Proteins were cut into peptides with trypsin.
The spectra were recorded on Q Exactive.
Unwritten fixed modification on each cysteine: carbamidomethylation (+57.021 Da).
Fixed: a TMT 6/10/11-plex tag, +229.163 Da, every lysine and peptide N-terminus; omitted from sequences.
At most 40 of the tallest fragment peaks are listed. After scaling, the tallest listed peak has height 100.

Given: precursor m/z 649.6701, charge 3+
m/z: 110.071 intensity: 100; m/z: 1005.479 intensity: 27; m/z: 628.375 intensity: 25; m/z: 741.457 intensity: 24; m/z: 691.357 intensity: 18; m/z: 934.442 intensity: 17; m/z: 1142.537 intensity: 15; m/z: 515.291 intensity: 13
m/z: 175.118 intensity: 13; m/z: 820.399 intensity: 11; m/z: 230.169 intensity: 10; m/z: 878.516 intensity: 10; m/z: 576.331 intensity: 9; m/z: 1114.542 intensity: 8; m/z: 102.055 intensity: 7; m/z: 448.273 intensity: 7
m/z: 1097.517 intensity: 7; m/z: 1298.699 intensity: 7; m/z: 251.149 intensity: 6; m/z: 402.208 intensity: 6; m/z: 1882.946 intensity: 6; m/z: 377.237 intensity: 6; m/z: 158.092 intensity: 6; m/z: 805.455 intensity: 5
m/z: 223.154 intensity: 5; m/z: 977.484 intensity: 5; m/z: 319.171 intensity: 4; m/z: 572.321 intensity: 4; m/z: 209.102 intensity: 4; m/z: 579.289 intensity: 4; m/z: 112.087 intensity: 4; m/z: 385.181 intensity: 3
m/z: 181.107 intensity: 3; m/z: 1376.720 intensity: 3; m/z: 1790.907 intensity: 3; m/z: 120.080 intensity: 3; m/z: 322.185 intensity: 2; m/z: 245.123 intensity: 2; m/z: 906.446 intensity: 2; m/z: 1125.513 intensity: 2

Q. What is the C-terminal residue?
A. Arginine (R).

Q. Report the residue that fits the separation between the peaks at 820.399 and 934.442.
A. The spacing of 114.043 matches asparagine (N), whose residue mass is 114.043.

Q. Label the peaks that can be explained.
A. 102.055 (immonium E) | 110.071 (immonium H) | 112.087 (immonium R-NH3) | 120.080 (immonium F) | 158.092 (y1-NH3) | 175.118 (y1) | 181.107 (int. AH-CO) | 209.102 (int. AH) | 223.154 (int. HL-CO) | 230.169 (tag ion) | 245.123 (y2-NH3) | 251.149 (int. HL) | 319.171 (y3) | 322.185 (int. AHL) | 377.237 (b1) | 402.208 (y4-CH4SO) | 448.273 (b2) | 515.291 (y5-CH4SO) | 576.331 (b3) | 579.289 (y5) | 628.375 (y6-CH4SO) | 691.357 (b4) | 741.457 (y7-CH4SO) | 805.455 (y7) | 820.399 (b5) | 878.516 (y8-CH4SO) | 906.446 (a6) | 934.442 (b6) | 977.484 (a7) | 1005.479 (b7) | 1114.542 (a8) | 1125.513 (b8-NH3) | 1142.537 (b8)

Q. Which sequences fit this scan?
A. FAQDENAHLIIM[+15.9949]GSR [0.99]

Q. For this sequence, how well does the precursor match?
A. The expected m/z is 649.6700, making the error +0.1 ppm.